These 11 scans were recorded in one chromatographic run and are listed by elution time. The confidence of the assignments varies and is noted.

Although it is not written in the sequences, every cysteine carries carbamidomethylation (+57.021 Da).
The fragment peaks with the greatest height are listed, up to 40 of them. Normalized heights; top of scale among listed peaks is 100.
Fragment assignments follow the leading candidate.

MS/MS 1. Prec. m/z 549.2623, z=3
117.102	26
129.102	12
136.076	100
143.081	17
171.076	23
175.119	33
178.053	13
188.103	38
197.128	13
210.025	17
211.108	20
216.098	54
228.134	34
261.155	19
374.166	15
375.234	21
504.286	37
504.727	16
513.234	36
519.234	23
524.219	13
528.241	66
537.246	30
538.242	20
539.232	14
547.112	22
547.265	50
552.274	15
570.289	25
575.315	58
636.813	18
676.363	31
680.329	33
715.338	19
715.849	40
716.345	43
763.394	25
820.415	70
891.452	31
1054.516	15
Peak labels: no ion series assigned
Possible sequences: unknown

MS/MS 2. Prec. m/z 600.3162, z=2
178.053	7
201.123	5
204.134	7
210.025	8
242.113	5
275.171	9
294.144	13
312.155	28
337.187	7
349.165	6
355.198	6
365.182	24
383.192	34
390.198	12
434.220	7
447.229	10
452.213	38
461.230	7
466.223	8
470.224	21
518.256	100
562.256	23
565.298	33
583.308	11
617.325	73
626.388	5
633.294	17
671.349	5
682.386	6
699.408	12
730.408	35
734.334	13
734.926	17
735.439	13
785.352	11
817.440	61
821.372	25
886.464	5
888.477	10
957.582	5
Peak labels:
518.256  y6
617.325  y7
817.440  y9
452.213  b5-H2O
730.408  y8
383.192  b4
565.298  b6-H2O
312.155  b3
365.182  b4-H2O
470.224  b5
294.144  b3-H2O
390.198  y4
583.308  b6
888.477  y10
275.171  y3
204.134  y2
461.230  y5
355.198  a4
201.123  a2
242.113  int(T(-h2o)AS)
Possible sequences: {"EVT(-h2o)ASLVGADAGK": "possible, 55%", "E(-h2o)VTASLVGADAGK": "unlikely, 35%"}

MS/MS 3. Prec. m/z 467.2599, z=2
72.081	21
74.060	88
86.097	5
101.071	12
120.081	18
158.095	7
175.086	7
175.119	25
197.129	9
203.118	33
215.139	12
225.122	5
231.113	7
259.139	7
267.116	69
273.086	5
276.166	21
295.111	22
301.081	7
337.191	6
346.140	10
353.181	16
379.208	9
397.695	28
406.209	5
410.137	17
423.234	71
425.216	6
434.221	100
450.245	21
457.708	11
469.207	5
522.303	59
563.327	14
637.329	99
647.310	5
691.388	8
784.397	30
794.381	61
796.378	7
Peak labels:
175.119  y1
450.245  y4
120.081  imm F
353.181  b3-H2O
563.327  y5
101.071  imm Q
215.139  a2
379.208  y3
691.388  y6
158.095  y1-NH3
86.097  imm L/I
225.122  b2-H2O
Possible sequences: {"ELQIAFGR": "probable, 90%"}
Bond coverage: 5 of 7
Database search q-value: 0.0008

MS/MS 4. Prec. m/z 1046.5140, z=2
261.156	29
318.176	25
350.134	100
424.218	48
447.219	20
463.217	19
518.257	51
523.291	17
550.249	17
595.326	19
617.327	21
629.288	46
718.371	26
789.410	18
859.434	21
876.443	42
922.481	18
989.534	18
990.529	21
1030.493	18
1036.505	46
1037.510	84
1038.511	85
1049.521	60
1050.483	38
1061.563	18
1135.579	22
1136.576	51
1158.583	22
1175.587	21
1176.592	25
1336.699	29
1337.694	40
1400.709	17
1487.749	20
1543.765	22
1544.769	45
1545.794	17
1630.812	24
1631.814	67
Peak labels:
350.134  b3
1037.510  p-H2O^2
518.257  y5
876.443  y9
261.156  y2
718.371  y7
318.176  y3
1176.592  y12 13C
1175.587  y12
617.327  y6
447.219  y4
463.217  b4
789.410  y8
989.534  y10
550.249  b5
Possible sequences: {"GEYLSGS(-h2o)QLDALSATVAEGNK": "likely, 70%", "GEYLS(-h2o)GSQLDALSATVAEGNK": "unlikely, 10%"}

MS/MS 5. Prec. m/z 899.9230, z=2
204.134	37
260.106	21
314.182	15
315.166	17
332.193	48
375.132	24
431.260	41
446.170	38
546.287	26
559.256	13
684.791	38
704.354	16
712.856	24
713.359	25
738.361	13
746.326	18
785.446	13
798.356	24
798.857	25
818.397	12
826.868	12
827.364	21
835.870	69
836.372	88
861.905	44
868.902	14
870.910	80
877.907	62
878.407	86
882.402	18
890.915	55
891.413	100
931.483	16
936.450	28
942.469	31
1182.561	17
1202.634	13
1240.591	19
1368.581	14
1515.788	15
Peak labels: no ion series assigned
Possible sequences: no reliable match

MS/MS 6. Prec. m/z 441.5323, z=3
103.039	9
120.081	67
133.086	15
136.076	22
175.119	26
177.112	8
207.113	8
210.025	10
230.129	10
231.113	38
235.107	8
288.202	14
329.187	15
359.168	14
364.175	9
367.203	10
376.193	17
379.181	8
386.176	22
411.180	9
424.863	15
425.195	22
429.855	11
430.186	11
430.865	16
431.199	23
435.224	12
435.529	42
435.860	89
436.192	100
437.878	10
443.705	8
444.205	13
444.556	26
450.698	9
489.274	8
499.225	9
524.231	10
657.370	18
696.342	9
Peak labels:
436.192  p-NH3^3 13C
435.860  p-NH3^3
120.081  imm F
435.529  p-H2O^3
175.119  y1
376.193  y3
359.168  y3-NH3
367.203  y6^2
524.231  y8^2
450.698  y7^2
489.274  y4
Possible sequences: {"QFFEPFINSR + a calcium ion in place of two protons (+37.947 Da) (site open)": "likely, 75%"}

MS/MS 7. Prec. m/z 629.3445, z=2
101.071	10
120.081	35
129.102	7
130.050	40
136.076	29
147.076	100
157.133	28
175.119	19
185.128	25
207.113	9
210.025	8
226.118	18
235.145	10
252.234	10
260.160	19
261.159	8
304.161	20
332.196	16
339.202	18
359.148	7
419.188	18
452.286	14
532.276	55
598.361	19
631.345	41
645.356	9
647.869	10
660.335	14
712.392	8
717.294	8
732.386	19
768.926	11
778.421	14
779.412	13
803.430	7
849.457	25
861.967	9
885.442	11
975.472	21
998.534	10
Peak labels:
147.076  y1
532.276  b5
130.050  y1-NH3
120.081  imm F
157.133  a2
185.128  b2
598.361  y5
260.160  y2
339.202  int(PQL)
226.118  int(QP)
332.196  b3
452.286  int(PQLI)
660.335  b6
885.442  b8
998.534  b9
101.071  imm Q
261.159  int(LF)
Possible sequences: {"ALFAEQPQLIQ": "confident, 99%"}
Bond coverage: 7 of 10
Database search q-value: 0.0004

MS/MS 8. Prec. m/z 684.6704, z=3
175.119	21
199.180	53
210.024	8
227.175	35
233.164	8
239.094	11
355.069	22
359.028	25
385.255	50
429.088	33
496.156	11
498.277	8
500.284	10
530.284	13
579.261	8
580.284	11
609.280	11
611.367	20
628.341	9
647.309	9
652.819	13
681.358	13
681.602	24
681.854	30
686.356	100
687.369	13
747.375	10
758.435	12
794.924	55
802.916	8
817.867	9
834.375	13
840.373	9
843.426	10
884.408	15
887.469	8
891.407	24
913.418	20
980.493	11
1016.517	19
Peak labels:
199.180  a2
385.255  y3
227.175  b2
175.119  y1
913.418  y15^2
884.408  b7
609.280  y15^3
843.426  y7
500.284  y4
628.341  y5
Possible sequences: {"ILFLEETPDLSQQDPIR, carrying a calcium ion in place of two protons (+37.947 Da) at an undetermined site": "possible, 40%"}

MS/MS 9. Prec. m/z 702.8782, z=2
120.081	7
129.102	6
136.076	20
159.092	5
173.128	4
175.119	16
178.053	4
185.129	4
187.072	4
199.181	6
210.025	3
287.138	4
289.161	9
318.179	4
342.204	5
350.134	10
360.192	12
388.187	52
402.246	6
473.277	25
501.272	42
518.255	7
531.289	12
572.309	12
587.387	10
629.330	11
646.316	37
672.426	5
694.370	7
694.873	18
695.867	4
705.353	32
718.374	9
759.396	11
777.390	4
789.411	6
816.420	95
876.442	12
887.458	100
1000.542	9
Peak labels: no ion series assigned
Possible sequences: unknown

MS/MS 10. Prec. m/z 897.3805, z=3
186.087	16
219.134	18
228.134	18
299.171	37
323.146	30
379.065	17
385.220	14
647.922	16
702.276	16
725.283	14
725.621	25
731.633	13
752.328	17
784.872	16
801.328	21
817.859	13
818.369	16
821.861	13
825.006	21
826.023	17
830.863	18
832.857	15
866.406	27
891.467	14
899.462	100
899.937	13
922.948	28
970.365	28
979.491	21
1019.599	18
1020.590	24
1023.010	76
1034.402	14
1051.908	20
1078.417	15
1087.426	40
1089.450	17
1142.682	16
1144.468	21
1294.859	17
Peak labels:
1087.426  b20^2
299.171  int(AIN)
323.146  b3
970.365  b18^2
979.491  y9
1051.908  b19^2
219.134  y2
752.328  b8
186.087  b2
1078.417  b20-H2O^2
Possible sequences: {"ANHGLSGDARDEANSYLDYAINALS and an iron(III) ion in place of three protons (+52.911 Da), position not fixed by the fragments": "possible, 40%"}

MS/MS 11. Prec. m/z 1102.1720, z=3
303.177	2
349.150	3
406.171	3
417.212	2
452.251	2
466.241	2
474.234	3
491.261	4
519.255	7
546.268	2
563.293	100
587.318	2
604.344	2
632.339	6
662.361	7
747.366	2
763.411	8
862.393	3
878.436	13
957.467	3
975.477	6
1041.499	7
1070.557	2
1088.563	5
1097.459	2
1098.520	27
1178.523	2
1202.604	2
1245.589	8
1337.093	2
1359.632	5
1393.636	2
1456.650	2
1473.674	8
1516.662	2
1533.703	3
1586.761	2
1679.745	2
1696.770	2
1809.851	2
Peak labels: no ion series assigned
Possible sequences: no confident match

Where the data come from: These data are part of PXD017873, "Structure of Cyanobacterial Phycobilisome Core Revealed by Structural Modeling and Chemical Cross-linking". Sample species: Synechocystis sp. PCC 6803 substr. GT-S. Conditions of this sample: treatment: BS3 chemical cross-linking. The peptides result from digestion with trypsin. Spectra were acquired on Q Exactive HF.